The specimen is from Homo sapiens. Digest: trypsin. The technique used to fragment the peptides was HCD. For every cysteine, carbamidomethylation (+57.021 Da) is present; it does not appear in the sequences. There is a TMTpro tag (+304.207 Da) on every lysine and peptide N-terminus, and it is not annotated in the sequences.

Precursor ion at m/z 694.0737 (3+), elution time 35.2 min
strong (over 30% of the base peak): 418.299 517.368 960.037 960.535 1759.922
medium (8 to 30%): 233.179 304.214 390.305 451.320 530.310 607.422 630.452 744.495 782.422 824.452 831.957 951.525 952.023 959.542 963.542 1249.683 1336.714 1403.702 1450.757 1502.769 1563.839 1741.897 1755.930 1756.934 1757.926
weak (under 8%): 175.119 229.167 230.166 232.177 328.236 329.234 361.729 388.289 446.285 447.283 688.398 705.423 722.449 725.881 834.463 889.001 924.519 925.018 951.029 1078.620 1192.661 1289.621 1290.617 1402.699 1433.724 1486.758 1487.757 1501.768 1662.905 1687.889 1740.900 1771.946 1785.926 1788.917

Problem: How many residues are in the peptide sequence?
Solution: A total of 14 residues.

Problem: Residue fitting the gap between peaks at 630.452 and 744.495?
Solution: Here the gap is 114.043, a match for asparagine (N) with its residue mass of 114.043.

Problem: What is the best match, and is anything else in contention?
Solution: LVINSGNGAVEDRK
P(correct): 99%
Alternatives: none close

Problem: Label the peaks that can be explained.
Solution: 304.214 [y2++], 361.729 [y3++], 390.305 [a1+], 418.299 [b1+], 451.320 [y1+], 517.368 [b2+], 607.422 [y2+], 630.452 [b3+], 688.398 [prec-NH3+++], 705.423 [y3-NH3+], 722.449 [y3+], 725.881 [y11++], 744.495 [b4+], 782.422 [y12++], 831.957 [y13++], 834.463 [y4-NH3+], 1078.620 [y7+], 1192.661 [y8+], 1249.683 [y9+], 1336.714 [y10+], 1433.724 [y11-NH3+], 1450.757 [y11+], 1563.839 [y12+], 1662.905 [y13+]

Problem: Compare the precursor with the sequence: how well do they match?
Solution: The computed m/z is 694.0717; the error is therefore +2.8 ppm.

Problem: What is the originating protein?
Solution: CD44 antigen (CD44, P16070), residues 682 to 695.